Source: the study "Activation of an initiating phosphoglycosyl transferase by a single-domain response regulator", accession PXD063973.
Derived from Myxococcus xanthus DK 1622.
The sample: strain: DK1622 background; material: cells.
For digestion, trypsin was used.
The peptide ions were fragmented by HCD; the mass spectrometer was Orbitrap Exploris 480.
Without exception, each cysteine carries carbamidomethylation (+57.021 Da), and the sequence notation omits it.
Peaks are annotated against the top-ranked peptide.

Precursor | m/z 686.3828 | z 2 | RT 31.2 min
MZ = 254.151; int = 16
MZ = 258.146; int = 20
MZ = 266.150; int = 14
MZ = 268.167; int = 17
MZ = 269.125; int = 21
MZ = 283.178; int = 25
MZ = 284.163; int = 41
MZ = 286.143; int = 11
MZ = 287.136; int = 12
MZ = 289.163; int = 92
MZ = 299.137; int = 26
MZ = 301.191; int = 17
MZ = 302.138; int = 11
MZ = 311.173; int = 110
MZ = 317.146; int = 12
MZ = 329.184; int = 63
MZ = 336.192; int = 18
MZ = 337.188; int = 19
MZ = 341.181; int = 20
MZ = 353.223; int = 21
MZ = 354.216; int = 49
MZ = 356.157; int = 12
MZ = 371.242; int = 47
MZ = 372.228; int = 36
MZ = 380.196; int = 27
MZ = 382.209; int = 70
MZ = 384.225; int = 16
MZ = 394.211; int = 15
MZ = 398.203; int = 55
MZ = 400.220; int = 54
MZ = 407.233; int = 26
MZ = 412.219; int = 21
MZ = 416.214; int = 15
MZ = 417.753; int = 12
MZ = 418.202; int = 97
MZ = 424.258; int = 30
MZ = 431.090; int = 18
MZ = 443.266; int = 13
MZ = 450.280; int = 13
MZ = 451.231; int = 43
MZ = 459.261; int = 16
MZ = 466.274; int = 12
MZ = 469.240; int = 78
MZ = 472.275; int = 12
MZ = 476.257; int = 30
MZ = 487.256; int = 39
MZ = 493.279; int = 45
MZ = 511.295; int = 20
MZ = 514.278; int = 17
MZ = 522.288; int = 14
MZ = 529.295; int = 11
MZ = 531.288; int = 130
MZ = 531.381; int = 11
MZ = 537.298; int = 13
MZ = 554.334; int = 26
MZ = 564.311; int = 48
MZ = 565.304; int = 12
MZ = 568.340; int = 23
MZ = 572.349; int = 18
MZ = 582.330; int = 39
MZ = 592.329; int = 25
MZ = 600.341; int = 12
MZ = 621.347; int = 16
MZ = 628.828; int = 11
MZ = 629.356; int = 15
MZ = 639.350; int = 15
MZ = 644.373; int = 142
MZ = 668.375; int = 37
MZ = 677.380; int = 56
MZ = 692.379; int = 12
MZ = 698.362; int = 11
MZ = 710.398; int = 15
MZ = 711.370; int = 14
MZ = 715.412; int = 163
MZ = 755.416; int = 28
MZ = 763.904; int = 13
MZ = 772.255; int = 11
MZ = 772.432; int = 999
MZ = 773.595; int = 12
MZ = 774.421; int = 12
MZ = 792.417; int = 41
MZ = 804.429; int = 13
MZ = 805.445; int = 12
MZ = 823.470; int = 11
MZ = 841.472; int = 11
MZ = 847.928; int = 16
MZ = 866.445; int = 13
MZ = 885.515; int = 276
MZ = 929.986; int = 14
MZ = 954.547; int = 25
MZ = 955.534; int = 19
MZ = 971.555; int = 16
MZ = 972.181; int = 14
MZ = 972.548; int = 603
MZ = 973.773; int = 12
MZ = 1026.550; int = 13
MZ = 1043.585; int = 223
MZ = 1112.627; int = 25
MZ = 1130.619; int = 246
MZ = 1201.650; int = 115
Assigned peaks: 289.163: y2 +NR; 418.202: y3 +E; 531.288: y4 +L; 644.373: y5 +L; 715.412: y6 +A; 772.432: y7 +G; 885.515: y8 +I; 443.266: y8++; 972.548: y9 +S; 1043.585: y10 +A; 522.288: y10++; 1130.619: y11 +S; 1201.650: y12 +A; 329.184: b4; 400.220: b5 +A; 487.256: b6 +S; 600.341: b7 +I; 841.472: b10 +GAL; 755.416: y7-NH3; 955.534: y9-NH3; 1026.550: y10-NH3; 592.329: y12-H2O++; 311.173: b4-H2O; 382.209: b5-H2O; 469.240: b6-H2O; 582.330: b7-H2O; 639.350: b8-H2O; 823.470: b10-H2O; 677.380: precursor-H2O++; 258.146: SIG internal; 317.146: ASAS internal
Best hit: GLASASIGALLENR - 99%
Chemical formula: C58H102N18O20
Intensity explained: 73%
Cleavages seen: 11 of 13
Organism: Myxococcus xanthus
Observed mass: 1370.751 Da
Residues the ladder does not order: G1-L2, N13-R14